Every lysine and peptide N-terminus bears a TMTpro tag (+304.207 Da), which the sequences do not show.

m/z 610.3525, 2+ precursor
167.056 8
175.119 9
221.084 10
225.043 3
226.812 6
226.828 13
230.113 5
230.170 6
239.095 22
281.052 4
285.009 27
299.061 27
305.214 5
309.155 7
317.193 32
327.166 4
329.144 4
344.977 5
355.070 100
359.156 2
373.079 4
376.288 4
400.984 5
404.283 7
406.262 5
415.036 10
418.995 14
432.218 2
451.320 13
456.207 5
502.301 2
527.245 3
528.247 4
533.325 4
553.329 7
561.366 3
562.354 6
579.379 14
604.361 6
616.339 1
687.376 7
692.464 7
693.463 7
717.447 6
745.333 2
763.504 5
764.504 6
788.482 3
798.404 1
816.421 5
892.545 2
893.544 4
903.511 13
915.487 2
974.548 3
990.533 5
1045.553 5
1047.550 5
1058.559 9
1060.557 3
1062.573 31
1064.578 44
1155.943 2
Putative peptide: VQ[Deamidated]ALADAAR (99%)
Chemical formula: C46[13C]7H91N13[15N]2O17 | Bonds covered: 8 of 8 | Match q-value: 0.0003 | Residues the ladder does not order: none
Fragment annotation: 317.193 y3+, 903.511 b6+, 175.119 y1+, 404.283 b1+, 687.376 y7+, 717.447 b4+, 604.361 b3+, 816.421 y8+, 305.214 intact tag, 533.325 b2+, 376.288 a1+, 974.548 b7+, 788.482 b5+, 432.218 y4+, 616.339 y6+, 798.404 y8-H2O+

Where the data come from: The proteins were cleaved with trypsin. Note that the instrument was Orbitrap Fusion Lumos.